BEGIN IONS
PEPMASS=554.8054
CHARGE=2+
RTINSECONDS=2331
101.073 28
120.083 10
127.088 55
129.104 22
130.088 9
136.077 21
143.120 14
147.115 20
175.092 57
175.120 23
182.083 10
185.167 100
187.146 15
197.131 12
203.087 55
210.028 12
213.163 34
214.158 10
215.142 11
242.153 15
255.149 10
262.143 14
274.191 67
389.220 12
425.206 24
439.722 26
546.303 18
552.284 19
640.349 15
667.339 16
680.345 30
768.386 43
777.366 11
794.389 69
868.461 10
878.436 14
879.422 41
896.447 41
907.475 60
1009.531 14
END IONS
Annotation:
y1 +K	147.12
y2 +D	262.14
y3 +Y	425.21
y5 +LE	667.34
y6 +T	768.39
y7 +Q	896.45
y8 +L	1009.53
b2 +VL	213.16
y1-H2O	129.10
y1-NH3	130.09
y7-H2O	878.44
y7-NH3	879.42
y7-H2O^2+	439.72
a2	185.17
imm. Q	101.07
imm. Y	136.08
Proposed sequence: VLQTLEYDK [0.99]
Modifications: none | Calculated mass: 1107.5812 Da | Bond coverage: 7 of 8 | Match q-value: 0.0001 | Precursor neutral mass: 1107.596 Da | Stretches of unproven order: L5-E6

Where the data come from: Experimental condition: material: bacterial cells; medium: meat simulation medium; time: exponential growth phase. Proteolytic enzyme: trypsin. The mass spectrometer used was Q Exactive HF-X, with HCD as the fragmentation method.